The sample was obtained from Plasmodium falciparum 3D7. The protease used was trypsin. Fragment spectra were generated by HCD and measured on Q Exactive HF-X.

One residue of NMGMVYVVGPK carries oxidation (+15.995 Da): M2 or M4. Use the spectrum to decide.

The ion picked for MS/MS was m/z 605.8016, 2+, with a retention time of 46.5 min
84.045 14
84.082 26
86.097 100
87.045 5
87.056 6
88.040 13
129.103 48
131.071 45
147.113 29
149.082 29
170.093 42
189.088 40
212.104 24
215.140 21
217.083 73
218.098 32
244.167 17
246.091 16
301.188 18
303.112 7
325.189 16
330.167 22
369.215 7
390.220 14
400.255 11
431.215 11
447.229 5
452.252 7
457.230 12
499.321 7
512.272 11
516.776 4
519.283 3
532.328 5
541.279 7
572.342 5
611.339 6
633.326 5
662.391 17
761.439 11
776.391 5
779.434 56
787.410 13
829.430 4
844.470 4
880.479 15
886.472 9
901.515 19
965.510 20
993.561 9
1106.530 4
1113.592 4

The residue carrying it is M4: NMGM(ox)VYVVGPK. There is a fit between b2 at 246.091, b3 at 303.112 and y9 at 965.510 and M4, and none between b2 at 246.091, b3 at 303.112 and y9 at 965.510 and M2.

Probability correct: 0.99
Peak annotations:
147.113	y1
244.167	y2
301.188	y3
400.255	y4
499.321	y5
662.391	y6
965.510	y9
246.091	b2
303.112	b3
129.103	y1-H2O
901.515	y9-CH4SO
87.056	a1
218.098	a2
84.082	immonium K-NH3